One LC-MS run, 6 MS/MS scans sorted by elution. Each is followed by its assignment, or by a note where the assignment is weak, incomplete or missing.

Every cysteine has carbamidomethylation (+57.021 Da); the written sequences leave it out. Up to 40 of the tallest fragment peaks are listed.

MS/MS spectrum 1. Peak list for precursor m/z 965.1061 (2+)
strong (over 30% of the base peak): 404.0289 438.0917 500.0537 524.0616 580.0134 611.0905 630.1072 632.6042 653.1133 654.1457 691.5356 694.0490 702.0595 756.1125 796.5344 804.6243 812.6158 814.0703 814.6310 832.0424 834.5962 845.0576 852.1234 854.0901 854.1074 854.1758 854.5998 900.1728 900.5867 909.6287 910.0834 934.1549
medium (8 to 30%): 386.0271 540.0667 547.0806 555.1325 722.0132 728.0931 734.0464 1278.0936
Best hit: IVQPSRPVKQLVLQPVK - 0.55
Fragment matches:
y7: 796.5344

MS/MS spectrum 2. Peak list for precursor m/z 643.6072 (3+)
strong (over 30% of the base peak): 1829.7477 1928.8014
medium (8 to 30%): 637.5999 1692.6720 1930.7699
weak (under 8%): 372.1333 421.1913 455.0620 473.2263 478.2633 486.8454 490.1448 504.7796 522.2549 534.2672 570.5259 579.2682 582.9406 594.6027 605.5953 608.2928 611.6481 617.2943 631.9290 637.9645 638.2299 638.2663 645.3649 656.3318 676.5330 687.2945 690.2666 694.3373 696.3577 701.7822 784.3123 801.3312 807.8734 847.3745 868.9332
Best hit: VHSGEKPY(ph)ECQLCGGK - 0.90
Protein: Hypermethylated in cancer 2 protein (HIC2, Q96JB3) | Order not shown by the fragments: S3-Q11, C13-K16
Fragment matches:
y4: 421.1913
y5: 534.2672
y14: 1692.6720
y15: 1829.7477
y11-NH3++: 701.7822
p-H2O+++: 637.5999
p: 1928.8014

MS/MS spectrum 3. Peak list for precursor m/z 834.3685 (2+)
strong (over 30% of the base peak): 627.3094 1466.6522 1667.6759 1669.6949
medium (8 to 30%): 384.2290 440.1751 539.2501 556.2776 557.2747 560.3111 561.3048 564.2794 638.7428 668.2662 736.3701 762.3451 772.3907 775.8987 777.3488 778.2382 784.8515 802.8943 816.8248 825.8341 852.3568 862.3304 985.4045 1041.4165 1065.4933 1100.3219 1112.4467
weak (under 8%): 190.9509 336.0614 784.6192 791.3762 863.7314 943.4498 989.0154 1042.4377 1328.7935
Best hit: SNPSAVAGNET(ph)PGASTK - 0.80
Fragment matches:
y6: 560.3111
y10: 1041.4165
y11: 1112.4467
y15: 1466.6522
b6: 556.2776
b7: 627.3094
y8-H3PO4: 772.3907
y8-H2O: 852.3568
y10-H3PO4: 943.4498
y12-H3PO4++: 557.2747
b5-NH3: 440.1751
b6-NH3: 539.2501

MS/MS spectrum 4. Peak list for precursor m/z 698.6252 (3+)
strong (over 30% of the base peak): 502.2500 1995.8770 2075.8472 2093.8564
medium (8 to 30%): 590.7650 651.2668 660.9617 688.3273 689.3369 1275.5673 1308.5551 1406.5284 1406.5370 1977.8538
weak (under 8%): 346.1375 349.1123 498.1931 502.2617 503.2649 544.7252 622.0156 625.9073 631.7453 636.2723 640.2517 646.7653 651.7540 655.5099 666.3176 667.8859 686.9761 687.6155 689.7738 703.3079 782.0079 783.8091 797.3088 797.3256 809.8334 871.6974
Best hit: RGHTAS(ph)ESDEQQWPEEK - 0.25; alternatively RGHTASES(ph)DEQQWPEEK - 0.20; alternatively RGHT(ph)ASESDEQQWPEEK - 0.15
Fragment matches, assuming the first:
y4: 502.2500
y5: 688.3273
y10: 1275.5673
b12: 1406.5370
b12-H3PO4: 1308.5551
p: 2093.8564

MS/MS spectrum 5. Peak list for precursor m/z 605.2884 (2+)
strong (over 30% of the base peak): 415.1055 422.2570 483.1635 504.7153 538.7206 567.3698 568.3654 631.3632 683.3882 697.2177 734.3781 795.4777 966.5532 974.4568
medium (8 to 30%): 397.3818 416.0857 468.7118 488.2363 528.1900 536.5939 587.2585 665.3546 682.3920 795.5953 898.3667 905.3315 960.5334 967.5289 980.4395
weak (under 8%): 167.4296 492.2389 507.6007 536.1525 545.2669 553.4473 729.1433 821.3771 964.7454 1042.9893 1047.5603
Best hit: Y(ph)GNIDAVHLK - 0.90
Protein: Glycine dehydrogenase (decarboxylating), mitochondrial (GLDC, P23378) | Order not shown by the fragments: G2-N3, A6-K10
Fragment matches:
y5: 567.3698
y6: 682.3920
y7: 795.4777
y9: 966.5532
b3: 415.1055
b4: 528.1900
y6-NH3: 665.3546
b6-NH3: 697.2177

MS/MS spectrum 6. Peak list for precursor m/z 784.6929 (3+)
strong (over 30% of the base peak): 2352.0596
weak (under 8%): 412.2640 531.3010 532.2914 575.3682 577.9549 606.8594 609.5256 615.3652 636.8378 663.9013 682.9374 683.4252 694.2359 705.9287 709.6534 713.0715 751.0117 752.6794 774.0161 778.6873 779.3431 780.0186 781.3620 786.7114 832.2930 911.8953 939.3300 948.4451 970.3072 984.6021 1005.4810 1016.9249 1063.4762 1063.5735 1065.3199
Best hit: NIDDGTSDRPY(ph)SHALVAGIDR - 0.20; alternatively NIDDGTSDRPYS(ph)HALVAGIDR - 0.15; alternatively NIDDGTS(ph)DRPYSHALVAGIDR - 0.05
Fragment matches, assuming the first:
p-H2O+++: 778.6873
p: 2352.0596

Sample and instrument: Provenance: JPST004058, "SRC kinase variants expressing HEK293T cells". Origin (species): Homo sapiens. Sample details: strain: HEK293T; material: cell lysate; extract: TiO2 phosphopeptide enrichment. Cleaved with trypsin.